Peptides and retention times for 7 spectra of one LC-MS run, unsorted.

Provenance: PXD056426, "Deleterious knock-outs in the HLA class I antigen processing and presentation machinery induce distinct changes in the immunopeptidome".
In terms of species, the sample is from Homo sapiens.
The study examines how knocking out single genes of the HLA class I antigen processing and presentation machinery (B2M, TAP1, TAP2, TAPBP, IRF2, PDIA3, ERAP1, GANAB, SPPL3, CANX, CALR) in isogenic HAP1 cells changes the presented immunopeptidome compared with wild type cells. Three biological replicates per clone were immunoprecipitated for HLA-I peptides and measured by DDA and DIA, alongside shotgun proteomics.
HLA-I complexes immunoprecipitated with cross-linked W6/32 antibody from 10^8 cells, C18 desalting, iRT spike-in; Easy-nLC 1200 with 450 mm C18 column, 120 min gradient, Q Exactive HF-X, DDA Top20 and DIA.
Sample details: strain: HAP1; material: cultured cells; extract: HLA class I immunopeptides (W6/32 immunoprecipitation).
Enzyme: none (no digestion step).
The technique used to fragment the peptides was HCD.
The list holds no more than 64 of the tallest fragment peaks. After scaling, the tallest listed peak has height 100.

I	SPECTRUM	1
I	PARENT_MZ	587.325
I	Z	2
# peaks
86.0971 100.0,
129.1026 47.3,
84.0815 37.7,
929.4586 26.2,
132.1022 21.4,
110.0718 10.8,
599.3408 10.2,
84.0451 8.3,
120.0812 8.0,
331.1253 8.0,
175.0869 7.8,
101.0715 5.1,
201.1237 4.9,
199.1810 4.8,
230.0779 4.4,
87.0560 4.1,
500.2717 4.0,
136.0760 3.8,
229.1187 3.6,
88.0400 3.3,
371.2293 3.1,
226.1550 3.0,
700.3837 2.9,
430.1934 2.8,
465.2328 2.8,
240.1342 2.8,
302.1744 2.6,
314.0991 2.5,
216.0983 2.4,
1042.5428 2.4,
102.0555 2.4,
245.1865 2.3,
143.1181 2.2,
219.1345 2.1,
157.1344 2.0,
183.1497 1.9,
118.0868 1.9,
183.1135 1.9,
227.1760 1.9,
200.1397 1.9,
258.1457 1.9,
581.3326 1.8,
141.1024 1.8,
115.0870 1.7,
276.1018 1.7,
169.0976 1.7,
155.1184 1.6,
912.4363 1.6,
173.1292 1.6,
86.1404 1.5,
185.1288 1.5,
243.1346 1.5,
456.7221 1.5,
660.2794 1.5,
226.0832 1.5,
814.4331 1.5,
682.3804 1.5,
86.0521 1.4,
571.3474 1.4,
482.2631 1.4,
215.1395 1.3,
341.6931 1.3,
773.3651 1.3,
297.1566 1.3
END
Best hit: KELEVTNDII (almost certain)
Identified fragments: 84.0451 is immonium E-H2O; 84.0815 is immonium K-NH3; 86.0971 is immonium L/I; 87.0560 is immonium N; 88.0400 is immonium D; 102.0555 is immonium E; 132.1022 is y1; 173.1292 is VT-CO internal; 183.1135 is VT-H2O internal; 201.1237 is VT internal; 215.1395 is EL-CO internal; 216.0983 is TN internal; 227.1760 is y2-H2O; 229.1187 is EV internal; 230.0779 is ND internal; 240.1342 is b2-H2O; 243.1346 is EL internal; 245.1865 is y2; 258.1457 is b2; 331.1253 is TND internal; 341.6931 is b6-H2O++; 371.2293 is b3; 430.1934 is VTND internal; 456.7221 is b8-NH3++; 465.2328 is b8++; 482.2631 is b4-H2O; 500.2717 is b4; 571.3474 is a5; 581.3326 is b5-H2O; 599.3408 is b5; 682.3804 is b6-H2O; 700.3837 is b6; 814.4331 is b7; 912.4363 is b8-NH3; 929.4586 is b8; 1042.5428 is b9
RT: 77.4 min

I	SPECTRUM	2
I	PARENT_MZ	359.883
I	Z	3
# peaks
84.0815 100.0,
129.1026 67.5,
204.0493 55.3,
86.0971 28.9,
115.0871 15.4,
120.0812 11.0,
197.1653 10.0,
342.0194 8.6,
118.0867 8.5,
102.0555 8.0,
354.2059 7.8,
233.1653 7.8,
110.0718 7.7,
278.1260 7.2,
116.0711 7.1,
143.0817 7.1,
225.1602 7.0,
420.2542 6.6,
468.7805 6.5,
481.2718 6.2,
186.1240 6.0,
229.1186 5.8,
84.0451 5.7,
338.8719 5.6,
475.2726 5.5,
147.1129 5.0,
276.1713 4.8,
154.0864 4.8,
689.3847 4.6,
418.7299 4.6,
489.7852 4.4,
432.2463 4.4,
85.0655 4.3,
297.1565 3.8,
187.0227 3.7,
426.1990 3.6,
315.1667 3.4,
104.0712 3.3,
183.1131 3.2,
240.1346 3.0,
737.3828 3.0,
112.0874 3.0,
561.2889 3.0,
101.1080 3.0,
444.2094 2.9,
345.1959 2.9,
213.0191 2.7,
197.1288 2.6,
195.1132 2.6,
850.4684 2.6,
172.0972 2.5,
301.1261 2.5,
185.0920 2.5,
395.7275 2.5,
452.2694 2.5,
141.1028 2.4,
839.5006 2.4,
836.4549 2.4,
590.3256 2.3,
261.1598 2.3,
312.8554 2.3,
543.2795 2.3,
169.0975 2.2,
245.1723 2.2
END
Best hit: KLFKEGKEV (almost certain)
Identified fragments: 84.0451 is immonium E-H2O; 84.0815 is immonium K-NH3; 86.0971 is immonium L/I; 101.1080 is a1; 102.0555 is immonium E; 118.0867 is y1; 120.0812 is immonium F; 186.1240 is b3-H2O++; 225.1602 is b2-NH3; 229.1186 is y2-H2O; 297.1565 is KEG-H2O internal; 315.1667 is KEG internal; 345.1959 is y6++; 354.2059 is p-NH3+++; 418.7299 is y7++; 432.2463 is y4; 444.2094 is EGKE internal; 475.2726 is y8++; 543.2795 is y5-H2O; 561.2889 is y5; 689.3847 is y6; 836.4549 is y7
RT: 26.3 min

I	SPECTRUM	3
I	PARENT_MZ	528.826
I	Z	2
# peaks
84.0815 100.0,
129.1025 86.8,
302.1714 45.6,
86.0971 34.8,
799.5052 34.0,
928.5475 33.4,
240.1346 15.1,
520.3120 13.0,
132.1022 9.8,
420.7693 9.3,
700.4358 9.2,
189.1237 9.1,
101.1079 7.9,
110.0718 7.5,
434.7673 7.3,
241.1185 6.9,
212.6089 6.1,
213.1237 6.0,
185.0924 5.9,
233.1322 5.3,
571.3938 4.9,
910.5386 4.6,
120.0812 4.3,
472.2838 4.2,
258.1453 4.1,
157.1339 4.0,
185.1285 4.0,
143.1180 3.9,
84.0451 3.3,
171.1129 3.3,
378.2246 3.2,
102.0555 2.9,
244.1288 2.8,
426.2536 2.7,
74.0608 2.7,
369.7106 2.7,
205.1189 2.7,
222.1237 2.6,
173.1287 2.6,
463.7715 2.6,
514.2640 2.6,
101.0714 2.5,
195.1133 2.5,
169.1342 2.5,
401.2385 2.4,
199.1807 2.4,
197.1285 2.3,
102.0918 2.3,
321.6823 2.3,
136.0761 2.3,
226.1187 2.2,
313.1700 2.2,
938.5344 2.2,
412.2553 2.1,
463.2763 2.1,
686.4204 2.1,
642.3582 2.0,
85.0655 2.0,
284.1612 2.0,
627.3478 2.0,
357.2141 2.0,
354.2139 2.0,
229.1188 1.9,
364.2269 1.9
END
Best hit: KEVERILGL (almost certain)
Identified fragments: 84.0451 is immonium E-H2O; 84.0815 is immonium K-NH3; 86.0971 is immonium L/I; 101.1079 is a1; 102.0555 is immonium E; 132.1022 is y1; 171.1129 is y2-H2O; 189.1237 is y2; 240.1346 is b2-H2O; 241.1185 is b2-NH3; 258.1453 is b2; 313.1700 is b5-NH3++; 321.6823 is b5++; 357.2141 is b3; 369.7106 is b6-NH3++; 378.2246 is b6++; 426.2536 is b7-NH3++; 434.7673 is b7++; 463.2763 is b8++; 514.2640 is EVER internal; 520.3120 is p-NH3++; 571.3938 is y5; 642.3582 is b5; 700.4358 is y6; 799.5052 is y7; 910.5386 is y8-H2O; 928.5475 is y8
RT: 67.4 min

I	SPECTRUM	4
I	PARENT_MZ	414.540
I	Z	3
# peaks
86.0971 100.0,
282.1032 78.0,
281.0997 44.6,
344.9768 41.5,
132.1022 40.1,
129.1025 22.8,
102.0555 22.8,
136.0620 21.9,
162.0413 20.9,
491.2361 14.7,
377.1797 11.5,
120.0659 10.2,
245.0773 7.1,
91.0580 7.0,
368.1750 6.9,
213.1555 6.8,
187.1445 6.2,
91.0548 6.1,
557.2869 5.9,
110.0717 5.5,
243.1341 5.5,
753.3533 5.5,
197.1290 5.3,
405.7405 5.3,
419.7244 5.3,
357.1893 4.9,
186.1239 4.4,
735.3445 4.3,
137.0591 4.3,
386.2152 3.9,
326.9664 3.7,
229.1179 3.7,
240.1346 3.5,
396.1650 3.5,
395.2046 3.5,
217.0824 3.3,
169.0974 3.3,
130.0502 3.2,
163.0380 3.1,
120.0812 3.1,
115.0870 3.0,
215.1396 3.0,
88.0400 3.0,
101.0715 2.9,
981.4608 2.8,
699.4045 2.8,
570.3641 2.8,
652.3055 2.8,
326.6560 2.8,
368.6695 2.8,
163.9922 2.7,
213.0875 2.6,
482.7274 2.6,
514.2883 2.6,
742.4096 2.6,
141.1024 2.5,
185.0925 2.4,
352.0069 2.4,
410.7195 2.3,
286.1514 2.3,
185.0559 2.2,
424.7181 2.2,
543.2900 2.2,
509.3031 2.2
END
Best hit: KEHQETIDEL (almost certain)
Identified fragments: 86.0971 is immonium L/I; 88.0400 is immonium D; 101.0715 is immonium Q; 102.0555 is immonium E; 110.0717 is immonium H; 132.1022 is y1; 240.1346 is b2-H2O; 243.1341 is y2-H2O; 326.6560 is b5++; 368.1750 is b6-H2O++; 368.6695 is b6-NH3++; 377.1797 is b6++; 395.2046 is b3; 424.7181 is b7-H2O++; 482.7274 is b8-NH3++; 491.2361 is b8++; 652.3055 is b5; 735.3445 is b6-H2O; 753.3533 is b6; 981.4608 is b8
RT: 42.6 min

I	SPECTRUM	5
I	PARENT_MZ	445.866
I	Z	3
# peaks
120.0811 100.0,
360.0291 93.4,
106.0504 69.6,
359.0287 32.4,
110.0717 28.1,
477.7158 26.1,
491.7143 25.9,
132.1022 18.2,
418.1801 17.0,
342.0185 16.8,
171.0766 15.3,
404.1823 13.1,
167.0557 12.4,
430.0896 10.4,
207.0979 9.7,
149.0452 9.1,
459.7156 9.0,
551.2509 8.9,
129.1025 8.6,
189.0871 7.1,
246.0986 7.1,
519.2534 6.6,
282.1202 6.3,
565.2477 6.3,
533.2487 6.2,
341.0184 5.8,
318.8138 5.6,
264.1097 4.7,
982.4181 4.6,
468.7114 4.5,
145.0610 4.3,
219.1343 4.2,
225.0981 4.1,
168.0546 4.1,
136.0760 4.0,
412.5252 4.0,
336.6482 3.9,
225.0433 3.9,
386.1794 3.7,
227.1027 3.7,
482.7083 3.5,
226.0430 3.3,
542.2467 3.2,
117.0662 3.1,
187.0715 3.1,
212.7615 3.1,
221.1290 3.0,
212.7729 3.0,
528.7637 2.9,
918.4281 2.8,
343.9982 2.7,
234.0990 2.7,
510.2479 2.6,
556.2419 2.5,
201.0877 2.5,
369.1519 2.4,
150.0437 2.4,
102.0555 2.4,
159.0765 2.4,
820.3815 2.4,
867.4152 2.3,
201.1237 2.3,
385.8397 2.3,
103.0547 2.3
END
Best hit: GSHSM(+15.99)RYFFTS (almost certain)
Identified fragments: 106.0504 is y1; 110.0717 is immonium H; 117.0662 is a2; 120.0811 is immonium F; 136.0760 is immonium Y; 145.0610 is b2; 189.0871 is y2-H2O; 207.0979 is y2; 225.0981 is SH internal; 264.1097 is b3-H2O; 282.1202 is b3; 336.6482 is b6++; 369.1519 is b4; 418.1801 is b7++; 482.7083 is b8-H2O++; 491.7143 is b8++; 556.2419 is b9-H2O++; 565.2477 is b9++; 918.4281 is b8-CH4SO; 982.4181 is b8
RT: 53.2 min

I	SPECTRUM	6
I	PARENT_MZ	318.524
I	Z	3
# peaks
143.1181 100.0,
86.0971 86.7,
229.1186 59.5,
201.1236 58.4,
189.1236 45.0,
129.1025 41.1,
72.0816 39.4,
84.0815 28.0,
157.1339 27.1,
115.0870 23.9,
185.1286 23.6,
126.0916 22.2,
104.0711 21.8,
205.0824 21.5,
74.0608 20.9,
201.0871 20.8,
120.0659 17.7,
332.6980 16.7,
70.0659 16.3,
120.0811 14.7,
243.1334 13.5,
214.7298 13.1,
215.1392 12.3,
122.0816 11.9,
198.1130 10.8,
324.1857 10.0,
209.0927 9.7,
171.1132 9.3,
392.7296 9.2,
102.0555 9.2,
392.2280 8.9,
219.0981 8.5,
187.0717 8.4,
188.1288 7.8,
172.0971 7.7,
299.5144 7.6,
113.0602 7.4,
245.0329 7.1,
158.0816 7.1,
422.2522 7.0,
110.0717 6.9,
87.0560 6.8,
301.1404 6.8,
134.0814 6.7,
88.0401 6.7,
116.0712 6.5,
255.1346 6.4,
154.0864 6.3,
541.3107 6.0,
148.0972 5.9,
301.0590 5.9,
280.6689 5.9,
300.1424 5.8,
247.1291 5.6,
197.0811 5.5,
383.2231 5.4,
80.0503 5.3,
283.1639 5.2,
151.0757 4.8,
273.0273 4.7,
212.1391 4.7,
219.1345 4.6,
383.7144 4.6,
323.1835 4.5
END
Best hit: GLNKGHKVT (almost certain)
Identified fragments: 72.0816 is immonium V; 74.0608 is immonium T; 84.0815 is immonium K-NH3; 86.0971 is immonium L/I; 87.0560 is immonium N; 102.0555 is y1-H2O; 110.0717 is immonium H; 120.0659 is y1; 143.1181 is a2; 171.1132 is b2; 201.1236 is y2-H2O; 219.1345 is y2; 299.5144 is y8+++; 323.1835 is KGH internal; 383.2231 is y7-H2O++; 383.7144 is y7-NH3++; 392.2280 is y7++; 422.2522 is GHKV internal; 541.3107 is y5
RT: 0.6 min

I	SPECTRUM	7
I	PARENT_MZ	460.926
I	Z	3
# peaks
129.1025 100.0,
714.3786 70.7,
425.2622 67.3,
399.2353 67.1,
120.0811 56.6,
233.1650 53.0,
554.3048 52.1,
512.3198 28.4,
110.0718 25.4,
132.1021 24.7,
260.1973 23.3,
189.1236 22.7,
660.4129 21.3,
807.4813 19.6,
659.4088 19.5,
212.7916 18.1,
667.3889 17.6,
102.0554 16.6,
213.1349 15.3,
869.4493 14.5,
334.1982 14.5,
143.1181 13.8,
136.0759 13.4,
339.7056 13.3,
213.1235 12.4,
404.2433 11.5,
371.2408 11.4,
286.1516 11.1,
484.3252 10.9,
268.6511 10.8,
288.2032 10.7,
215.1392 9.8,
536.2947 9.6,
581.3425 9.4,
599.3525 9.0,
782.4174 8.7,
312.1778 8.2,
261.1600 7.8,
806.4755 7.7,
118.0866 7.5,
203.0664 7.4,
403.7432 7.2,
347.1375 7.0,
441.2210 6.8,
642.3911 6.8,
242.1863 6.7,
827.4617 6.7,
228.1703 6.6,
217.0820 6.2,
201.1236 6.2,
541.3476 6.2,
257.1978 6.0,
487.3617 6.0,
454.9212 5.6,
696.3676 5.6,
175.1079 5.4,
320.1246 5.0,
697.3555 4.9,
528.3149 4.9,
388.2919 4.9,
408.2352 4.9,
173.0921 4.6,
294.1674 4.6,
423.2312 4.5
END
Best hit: RELISDLEHRL (almost certain)
Identified fragments: 102.0554 is immonium E; 110.0718 is immonium H; 132.1021 is y1; 201.1236 is IS internal; 203.0664 is SD internal; 213.1349 is y3++; 268.6511 is y4-H2O++; 286.1516 is b2; 288.2032 is y2; 294.1674 is HR internal; 334.1982 is y5++; 371.2408 is a3; 399.2353 is b3; 408.2352 is y3-NH3; 425.2622 is y3; 454.9212 is p-H2O+++; 484.3252 is a4; 512.3198 is b4; 536.2947 is y4-H2O; 554.3048 is y4; 581.3425 is b5-H2O; 599.3525 is b5; 667.3889 is y5; 696.3676 is b6-H2O; 697.3555 is b6-NH3; 714.3786 is b6; 782.4174 is y6; 827.4617 is b7; 869.4493 is y7
RT: 70.1 min